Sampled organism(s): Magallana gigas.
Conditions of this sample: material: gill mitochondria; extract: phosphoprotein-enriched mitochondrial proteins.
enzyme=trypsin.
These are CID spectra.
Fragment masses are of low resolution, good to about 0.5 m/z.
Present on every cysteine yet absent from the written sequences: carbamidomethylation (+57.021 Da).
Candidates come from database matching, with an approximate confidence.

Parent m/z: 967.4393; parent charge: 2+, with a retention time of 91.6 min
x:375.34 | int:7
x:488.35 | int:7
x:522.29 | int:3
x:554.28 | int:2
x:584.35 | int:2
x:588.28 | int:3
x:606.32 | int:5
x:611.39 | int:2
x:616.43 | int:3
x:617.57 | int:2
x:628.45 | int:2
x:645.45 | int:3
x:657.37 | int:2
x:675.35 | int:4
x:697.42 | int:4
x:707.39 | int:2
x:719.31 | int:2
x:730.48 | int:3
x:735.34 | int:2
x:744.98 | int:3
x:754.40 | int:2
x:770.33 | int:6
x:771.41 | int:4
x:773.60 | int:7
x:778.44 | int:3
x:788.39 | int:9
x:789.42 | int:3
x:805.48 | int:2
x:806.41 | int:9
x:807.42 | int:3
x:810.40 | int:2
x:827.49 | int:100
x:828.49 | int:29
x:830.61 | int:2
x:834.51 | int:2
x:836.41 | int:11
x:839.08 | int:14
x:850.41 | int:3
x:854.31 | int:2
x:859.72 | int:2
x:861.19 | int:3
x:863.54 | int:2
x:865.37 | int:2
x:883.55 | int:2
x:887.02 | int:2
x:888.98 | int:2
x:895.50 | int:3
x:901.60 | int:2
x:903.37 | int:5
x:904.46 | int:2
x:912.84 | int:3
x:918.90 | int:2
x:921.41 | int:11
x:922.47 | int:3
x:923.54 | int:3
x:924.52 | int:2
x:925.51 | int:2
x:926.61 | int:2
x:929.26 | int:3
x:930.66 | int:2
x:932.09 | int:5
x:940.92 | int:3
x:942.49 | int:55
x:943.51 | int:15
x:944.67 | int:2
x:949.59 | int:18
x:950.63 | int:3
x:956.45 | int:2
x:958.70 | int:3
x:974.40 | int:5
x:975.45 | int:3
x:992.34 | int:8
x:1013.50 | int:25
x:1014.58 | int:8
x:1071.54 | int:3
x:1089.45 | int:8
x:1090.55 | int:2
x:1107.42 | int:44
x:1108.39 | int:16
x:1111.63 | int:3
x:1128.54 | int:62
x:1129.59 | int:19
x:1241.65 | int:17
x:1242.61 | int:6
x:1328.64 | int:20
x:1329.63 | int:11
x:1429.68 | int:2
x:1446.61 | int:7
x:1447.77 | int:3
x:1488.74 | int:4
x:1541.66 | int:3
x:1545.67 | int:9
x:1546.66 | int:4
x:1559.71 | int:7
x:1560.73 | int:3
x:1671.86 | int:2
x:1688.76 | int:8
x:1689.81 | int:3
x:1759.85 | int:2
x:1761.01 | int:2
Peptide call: GSLMGCSIDADPNQLEAR
Confidence: confident, 99%
Chemical formula: C77H128N24O30S2; Theoretical neutral mass: 1932.8670 Da; Precursor mass error: -1.5 ppm; Order taken from the database: G1-S2
Fragment assignments: 375.34 [y3] | 488.35 [y4] | 588.28 [b6-H2O] | 606.32 [b6] | 616.43 [y5] | 675.35 [b7-H2O] | 730.48 [y6] | 744.98 [y13++] | 778.44 [a8] | 788.39 [b8-H2O] | 789.42 [b8-H2O isotope] | 806.41 [b8] | 807.42 [b8 isotope] | 810.40 [y7-NH3] | 827.49 [y7] | 828.49 [y7 isotope] | 839.08 [y15++] | 895.50 [y16++] | 903.37 [b9-H2O] | 904.46 [b9-H2O isotope] | 921.41 [b9] | 922.47 [b9 isotope] | 925.51 [y8-NH3] | 942.49 [y8] | 943.51 [y8 isotope] | 974.40 [b10-H2O] | 975.45 [b10-H2O isotope] | 992.34 [b10] | 1013.50 [y9] | 1014.58 [y9 isotope] | 1089.45 [b11-H2O] | 1090.55 [b11-H2O isotope] | 1107.42 [b11] | 1108.39 [b11 isotope] | 1128.54 [y10] | 1129.59 [y10 isotope] | 1241.65 [y11] | 1242.61 [y11 isotope] | 1328.64 [y12] | 1329.63 [y12 isotope] | 1429.68 [b14-NH3] | 1446.61 [b14] | 1447.77 [b14 isotope] | 1488.74 [y13] | 1541.66 [b15-H2O] | 1545.67 [y14] | 1546.66 [y14 isotope] | 1559.71 [b15] | 1560.73 [b15 isotope] | 1688.76 [b16] | 1689.81 [b16 isotope] | 1759.85 [b17] | 1761.01 [b17 isotope]